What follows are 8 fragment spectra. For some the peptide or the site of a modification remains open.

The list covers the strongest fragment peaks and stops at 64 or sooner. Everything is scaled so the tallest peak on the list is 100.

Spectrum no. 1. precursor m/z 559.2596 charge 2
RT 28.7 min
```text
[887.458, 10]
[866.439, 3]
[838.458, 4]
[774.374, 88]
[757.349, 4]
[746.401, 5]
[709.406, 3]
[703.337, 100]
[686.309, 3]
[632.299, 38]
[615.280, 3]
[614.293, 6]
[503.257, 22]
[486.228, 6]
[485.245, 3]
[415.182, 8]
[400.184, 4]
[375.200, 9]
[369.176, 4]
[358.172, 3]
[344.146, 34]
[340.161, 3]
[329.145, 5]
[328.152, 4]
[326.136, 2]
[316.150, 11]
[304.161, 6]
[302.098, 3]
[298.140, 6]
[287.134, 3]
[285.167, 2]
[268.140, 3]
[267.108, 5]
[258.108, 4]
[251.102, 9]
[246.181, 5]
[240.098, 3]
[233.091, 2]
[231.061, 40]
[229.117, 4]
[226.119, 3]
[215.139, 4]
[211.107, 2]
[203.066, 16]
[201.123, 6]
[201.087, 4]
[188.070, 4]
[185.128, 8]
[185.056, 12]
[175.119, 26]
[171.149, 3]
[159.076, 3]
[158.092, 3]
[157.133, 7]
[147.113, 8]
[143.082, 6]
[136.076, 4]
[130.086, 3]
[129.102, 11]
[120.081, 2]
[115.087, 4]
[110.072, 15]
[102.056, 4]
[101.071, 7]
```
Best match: DDLAAEQAER (prob. 99%)
Molecular formula: C44H72N14O20 | Error: -0.1 ppm | Neutral mass: 1116.505 Da
Annotation: 175.119 -> y1+; 304.161 -> y2+; 375.200 -> y3+; 503.257 -> y4+; 632.299 -> y5+; 703.337 -> y6+; 774.374 -> y7+; 887.458 -> y8+; 231.061 -> b2+; 344.146 -> b3+; 415.182 -> b4+; 158.092 -> y1-NH3+; 287.134 -> y2-NH3+; 358.172 -> y3-NH3+; 485.245 -> y4-H2O+; 614.293 -> y5-H2O+; 686.309 -> y6-NH3+; 757.349 -> y7-NH3+; 326.136 -> b3-H2O+; 203.066 -> a2+; 316.150 -> a3+; 115.087 -> AA-CO internal; 143.082 -> AA internal; 157.133 -> LA-CO internal; 185.128 -> LA internal; 201.087 -> AE internal; 201.123 -> DL-CO internal; 229.117 -> DL internal; 240.098 -> EQ-H2O internal; 258.108 -> EQ internal; 329.145 -> AEQ internal; 400.184 -> AAEQ internal; 101.071 -> immonium Q; 102.056 -> immonium E

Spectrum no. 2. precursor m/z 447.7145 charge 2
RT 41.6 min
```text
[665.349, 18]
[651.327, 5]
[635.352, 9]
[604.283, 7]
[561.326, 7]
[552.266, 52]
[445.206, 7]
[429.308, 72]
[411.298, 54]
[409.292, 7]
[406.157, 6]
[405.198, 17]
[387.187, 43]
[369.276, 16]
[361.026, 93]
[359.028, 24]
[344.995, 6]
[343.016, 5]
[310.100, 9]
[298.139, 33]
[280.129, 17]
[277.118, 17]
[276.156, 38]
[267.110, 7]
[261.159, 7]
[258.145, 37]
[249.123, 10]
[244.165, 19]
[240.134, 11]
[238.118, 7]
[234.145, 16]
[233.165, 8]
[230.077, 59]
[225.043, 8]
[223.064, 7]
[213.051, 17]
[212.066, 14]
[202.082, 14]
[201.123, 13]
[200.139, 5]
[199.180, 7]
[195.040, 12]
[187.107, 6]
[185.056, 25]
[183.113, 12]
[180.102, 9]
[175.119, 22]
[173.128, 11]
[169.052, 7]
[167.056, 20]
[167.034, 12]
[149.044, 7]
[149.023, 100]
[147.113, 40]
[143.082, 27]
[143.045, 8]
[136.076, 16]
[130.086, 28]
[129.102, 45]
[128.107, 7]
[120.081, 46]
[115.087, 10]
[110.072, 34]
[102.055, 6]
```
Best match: DNIFEEK (prob. 99%)
Molecular formula: C39H59N9O15 | Error: +1.5 ppm | Neutral mass: 893.414 Da
Annotation: 147.113 -> y1+; 276.156 -> y2+; 405.198 -> y3+; 552.266 -> y4+; 665.349 -> y5+; 230.077 -> b2+; 129.102 -> y1-H2O+; 130.086 -> y1-NH3+; 258.145 -> y2-H2O+; 387.187 -> y3-H2O+; 212.066 -> b2-H2O+; 213.051 -> b2-NH3+; 202.082 -> a2+; 102.055 -> immonium E; 120.081 -> immonium F

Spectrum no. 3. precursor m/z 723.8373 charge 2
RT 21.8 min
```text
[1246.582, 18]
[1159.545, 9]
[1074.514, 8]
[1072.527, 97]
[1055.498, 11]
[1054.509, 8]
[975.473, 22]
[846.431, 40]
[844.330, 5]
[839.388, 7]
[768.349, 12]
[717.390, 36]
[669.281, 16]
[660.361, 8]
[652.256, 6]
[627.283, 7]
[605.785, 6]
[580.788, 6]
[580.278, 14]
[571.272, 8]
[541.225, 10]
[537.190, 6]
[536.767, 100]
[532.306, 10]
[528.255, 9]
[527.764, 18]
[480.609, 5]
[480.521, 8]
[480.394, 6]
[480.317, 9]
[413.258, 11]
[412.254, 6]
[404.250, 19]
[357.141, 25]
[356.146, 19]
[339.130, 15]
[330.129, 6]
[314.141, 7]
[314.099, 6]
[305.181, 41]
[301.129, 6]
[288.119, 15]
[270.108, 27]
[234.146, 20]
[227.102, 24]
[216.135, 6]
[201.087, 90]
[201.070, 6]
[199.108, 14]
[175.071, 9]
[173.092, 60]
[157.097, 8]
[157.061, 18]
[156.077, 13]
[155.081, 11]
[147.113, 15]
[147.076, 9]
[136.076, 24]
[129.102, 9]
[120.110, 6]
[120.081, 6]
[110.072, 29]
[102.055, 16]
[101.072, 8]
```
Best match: AESSPEEGQQVASK (prob. 99%)
Molecular formula: C58H95N17O26 | Error: -2.3 ppm | Neutral mass: 1445.660 Da
Annotation: 147.113 -> y1+; 234.146 -> y2+; 305.181 -> y3+; 404.250 -> y4+; 532.306 -> y5+; 660.361 -> y6+; 717.390 -> y7+; 846.431 -> y8+; 975.473 -> y9+; 1072.527 -> y10+; 536.767 -> y10++; 580.278 -> y11++; 1246.582 -> y12+; 201.087 -> b2+; 288.119 -> b3+; 129.102 -> y1-H2O+; 216.135 -> y2-H2O+; 1054.509 -> y10-H2O+; 1055.498 -> y10-NH3+; 527.764 -> y10-H2O++; 528.255 -> y10-NH3++; 571.272 -> y11-H2O++; 270.108 -> b3-H2O+; 357.141 -> b4-H2O+; 173.092 -> a2+; 147.076 -> SS-CO internal; 157.061 -> SS-H2O internal; 175.071 -> SS internal; 199.108 -> PE-CO internal; 227.102 -> PE internal; 356.146 -> PEE internal; 541.225 -> PEEGQ internal; 669.281 -> PEEGQQ internal; 101.072 -> immonium Q; 102.055 -> immonium E

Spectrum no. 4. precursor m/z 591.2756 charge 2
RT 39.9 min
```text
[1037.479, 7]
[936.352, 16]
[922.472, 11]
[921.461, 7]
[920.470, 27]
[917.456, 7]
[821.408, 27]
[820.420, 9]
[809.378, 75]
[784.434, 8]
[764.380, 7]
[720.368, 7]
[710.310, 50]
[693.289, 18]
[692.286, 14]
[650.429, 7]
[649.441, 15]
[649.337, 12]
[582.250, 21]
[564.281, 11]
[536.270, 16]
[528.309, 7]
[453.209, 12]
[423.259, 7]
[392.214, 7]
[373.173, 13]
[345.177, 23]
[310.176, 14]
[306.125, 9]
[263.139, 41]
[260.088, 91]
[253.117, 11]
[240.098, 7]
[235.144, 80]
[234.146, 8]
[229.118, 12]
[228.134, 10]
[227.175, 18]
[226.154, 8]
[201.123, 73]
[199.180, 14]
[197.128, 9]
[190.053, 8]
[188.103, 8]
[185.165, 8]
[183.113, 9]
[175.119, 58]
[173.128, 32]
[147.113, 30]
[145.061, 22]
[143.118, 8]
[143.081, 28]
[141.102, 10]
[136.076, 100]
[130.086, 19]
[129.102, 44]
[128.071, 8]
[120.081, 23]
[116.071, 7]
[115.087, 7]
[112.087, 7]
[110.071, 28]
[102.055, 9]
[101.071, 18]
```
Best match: SGDIVQEYDR (prob. 99%)
Molecular formula: C49H76N14O20 | Error: +0.5 ppm | Neutral mass: 1180.537 Da
Annotation: 175.119 -> y1+; 453.209 -> y3+; 582.250 -> y4+; 710.310 -> y5+; 809.378 -> y6+; 922.472 -> y7+; 145.061 -> b2+; 260.088 -> b3+; 373.173 -> b4+; 693.289 -> y5-NH3+; 345.177 -> a4+; 101.071 -> immonium Q; 102.055 -> immonium E; 112.087 -> immonium R-NH3; 136.076 -> immonium Y

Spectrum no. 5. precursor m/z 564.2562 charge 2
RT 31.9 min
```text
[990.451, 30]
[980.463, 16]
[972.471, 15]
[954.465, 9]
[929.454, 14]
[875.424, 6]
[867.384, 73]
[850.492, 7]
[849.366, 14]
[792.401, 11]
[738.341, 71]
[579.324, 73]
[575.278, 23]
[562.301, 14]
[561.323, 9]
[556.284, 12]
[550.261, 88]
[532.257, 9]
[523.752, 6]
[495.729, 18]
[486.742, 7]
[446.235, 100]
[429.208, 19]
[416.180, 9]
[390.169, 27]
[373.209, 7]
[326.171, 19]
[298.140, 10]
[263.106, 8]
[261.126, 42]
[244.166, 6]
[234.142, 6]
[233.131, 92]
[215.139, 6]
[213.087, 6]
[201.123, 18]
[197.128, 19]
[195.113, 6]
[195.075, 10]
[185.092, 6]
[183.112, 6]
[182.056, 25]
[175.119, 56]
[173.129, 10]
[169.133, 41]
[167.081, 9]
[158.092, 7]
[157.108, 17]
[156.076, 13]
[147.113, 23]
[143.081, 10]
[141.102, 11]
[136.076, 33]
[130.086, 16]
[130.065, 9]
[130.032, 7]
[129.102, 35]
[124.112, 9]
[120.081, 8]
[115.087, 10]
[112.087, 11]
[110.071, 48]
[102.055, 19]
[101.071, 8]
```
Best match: M[Oxidation]LEYEPSSR (prob. 99%)
Molecular formula: C47H74N12O18S | Error: +1.2 ppm | Neutral mass: 1126.498 Da
Annotation: 175.119 -> y1+; 446.235 -> y4+; 575.278 -> y5+; 738.341 -> y6+; 867.384 -> y7+; 980.463 -> y8+; 261.126 -> b2+; 390.169 -> b3+; 157.108 -> y1-H2O+; 158.092 -> y1-NH3+; 429.208 -> y4-NH3+; 849.366 -> y7-H2O+; 197.128 -> b2-CH4SO+; 326.171 -> b3-CH4SO+; 233.131 -> a2+; 532.257 -> prec-CH4SO++; 167.081 -> PS-H2O internal; 185.092 -> PS internal; 102.055 -> immonium E; 112.087 -> immonium R-NH3; 136.076 -> immonium Y

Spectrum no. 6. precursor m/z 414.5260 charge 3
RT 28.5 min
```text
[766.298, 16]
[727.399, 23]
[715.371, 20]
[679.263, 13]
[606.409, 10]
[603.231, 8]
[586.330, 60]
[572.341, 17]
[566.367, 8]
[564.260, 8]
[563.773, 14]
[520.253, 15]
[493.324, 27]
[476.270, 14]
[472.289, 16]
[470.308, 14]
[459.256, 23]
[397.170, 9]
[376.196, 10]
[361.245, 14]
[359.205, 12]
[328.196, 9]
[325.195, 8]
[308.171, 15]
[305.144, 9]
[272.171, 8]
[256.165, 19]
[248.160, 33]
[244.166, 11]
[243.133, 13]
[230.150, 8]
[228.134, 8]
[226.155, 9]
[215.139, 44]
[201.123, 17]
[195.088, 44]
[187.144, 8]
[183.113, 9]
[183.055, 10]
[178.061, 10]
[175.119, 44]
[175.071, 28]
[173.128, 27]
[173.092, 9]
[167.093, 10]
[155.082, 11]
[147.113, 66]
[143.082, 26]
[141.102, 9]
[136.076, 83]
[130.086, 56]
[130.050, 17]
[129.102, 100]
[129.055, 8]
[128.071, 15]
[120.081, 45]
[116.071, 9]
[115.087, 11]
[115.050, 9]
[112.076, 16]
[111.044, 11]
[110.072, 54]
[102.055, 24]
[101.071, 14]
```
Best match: DSDREYDLTK (prob. 99%)
Molecular formula: C51H80N14O22 | Error: -0.8 ppm | Neutral mass: 1240.556 Da
Annotation: 147.113 -> y1+; 248.160 -> y2+; 361.245 -> y3+; 476.270 -> y4+; 520.253 -> y8++; 563.773 -> y9++; 603.231 -> b5+; 766.298 -> b6+; 129.102 -> y1-H2O+; 130.086 -> y1-NH3+; 230.150 -> y2-H2O+; 116.071 -> y2-NH3++; 175.071 -> a2+; 102.055 -> immonium E; 136.076 -> immonium Y

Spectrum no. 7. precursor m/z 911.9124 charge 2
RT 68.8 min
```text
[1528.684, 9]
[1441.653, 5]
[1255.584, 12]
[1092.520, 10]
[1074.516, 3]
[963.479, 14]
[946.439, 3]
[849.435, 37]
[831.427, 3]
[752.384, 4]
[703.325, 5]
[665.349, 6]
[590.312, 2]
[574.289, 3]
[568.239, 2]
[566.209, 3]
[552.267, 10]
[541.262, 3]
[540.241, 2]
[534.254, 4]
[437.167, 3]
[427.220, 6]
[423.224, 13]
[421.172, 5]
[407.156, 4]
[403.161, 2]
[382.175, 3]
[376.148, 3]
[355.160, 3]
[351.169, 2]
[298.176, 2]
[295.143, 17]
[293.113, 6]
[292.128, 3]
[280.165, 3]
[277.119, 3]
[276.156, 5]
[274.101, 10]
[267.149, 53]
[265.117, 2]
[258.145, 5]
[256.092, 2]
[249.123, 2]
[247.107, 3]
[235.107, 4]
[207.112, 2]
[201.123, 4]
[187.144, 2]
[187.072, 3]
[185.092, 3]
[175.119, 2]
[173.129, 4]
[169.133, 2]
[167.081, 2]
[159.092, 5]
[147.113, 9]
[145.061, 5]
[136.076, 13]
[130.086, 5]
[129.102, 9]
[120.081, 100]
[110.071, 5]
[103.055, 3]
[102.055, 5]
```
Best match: FFSGEYENPSLEFEK (prob. 99%)
Molecular formula: C85H115N17O28 | Error: +0.3 ppm | Neutral mass: 1821.810 Da
Annotation: 147.113 -> y1+; 276.156 -> y2+; 423.224 -> y3+; 552.267 -> y4+; 665.349 -> y5+; 752.384 -> y6+; 849.435 -> y7+; 963.479 -> y8+; 1092.520 -> y9+; 1255.584 -> y10+; 1441.653 -> y12+; 1528.684 -> y13+; 295.143 -> b2+; 382.175 -> b3+; 568.239 -> b5+; 129.102 -> y1-H2O+; 130.086 -> y1-NH3+; 258.145 -> y2-H2O+; 534.254 -> y4-H2O+; 831.427 -> y7-H2O+; 1074.516 -> y9-H2O+; 267.149 -> a2+; 540.241 -> a5+; 145.061 -> SG internal; 167.081 -> PS-H2O internal; 173.129 -> SL-CO internal; 185.092 -> PS internal; 187.072 -> GE internal; 201.123 -> SL internal; 207.112 -> FS-CO internal; 235.107 -> FS internal; 249.123 -> EF-CO internal; 256.092 -> SGE-H2O internal; 265.117 -> EY-CO internal; 274.101 -> SGE internal; 277.119 -> EF internal; 280.165 -> PSL-H2O internal; 292.128 -> FSG internal; 293.113 -> EY internal; 298.176 -> PSL internal; 407.156 -> YEN internal; 421.172 -> FSGE internal; 427.220 -> PSLE internal; 437.167 -> SGEY internal; 574.289 -> PSLEF internal; 703.325 -> PSLEFE internal; 102.055 -> immonium E; 120.081 -> immonium F; 136.076 -> immonium Y

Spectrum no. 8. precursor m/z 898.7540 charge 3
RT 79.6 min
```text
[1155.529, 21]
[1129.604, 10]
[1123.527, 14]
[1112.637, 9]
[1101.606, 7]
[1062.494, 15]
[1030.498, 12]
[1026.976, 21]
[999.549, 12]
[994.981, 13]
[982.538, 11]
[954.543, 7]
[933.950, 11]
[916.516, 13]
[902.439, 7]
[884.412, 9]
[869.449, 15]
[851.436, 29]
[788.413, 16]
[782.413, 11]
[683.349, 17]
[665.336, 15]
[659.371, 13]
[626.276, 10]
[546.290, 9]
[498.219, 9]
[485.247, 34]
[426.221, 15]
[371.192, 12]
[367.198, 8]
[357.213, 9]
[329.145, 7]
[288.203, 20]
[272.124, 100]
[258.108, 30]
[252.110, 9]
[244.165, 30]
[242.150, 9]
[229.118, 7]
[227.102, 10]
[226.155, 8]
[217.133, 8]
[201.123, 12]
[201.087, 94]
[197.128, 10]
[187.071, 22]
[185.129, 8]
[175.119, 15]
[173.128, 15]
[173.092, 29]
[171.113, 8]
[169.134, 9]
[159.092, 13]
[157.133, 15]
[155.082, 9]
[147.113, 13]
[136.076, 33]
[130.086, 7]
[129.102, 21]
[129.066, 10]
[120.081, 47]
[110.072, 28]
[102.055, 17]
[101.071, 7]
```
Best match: AEALGEAGEVEDSMELM[Oxidation]KEIEELR (prob. 55%); AEALGEAGEVEDSM[Oxidation]ELMKEIEELR (prob. 45%)
Neutral mass: 2693.240 Da
Annotation (top candidate): 175.119 -> y1+; 288.203 -> y2+; 546.290 -> y4+; 659.371 -> y5+; 788.413 -> y6+; 916.516 -> y7+; 884.412 -> y14++; 933.950 -> y15++; 1026.976 -> y17++; 1062.494 -> y18++; 1155.529 -> y20++; 201.087 -> b2+; 272.124 -> b3+; 999.549 -> y8-CH4SO+; 1112.637 -> y9-CH4SO+; 994.981 -> y17-CH4SO++; 1030.498 -> y18-CH4SO++; 1123.527 -> y20-CH4SO++; 367.198 -> b4-H2O+; 173.092 -> a2+; 242.150 -> ALG internal; 258.108 -> GEA internal; 371.192 -> EALG internal; 102.055 -> immonium E

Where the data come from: organism=Drosophila melanogaster. The proteins underwent trypsin digestion. Acquisition: HCD on Q Exactive.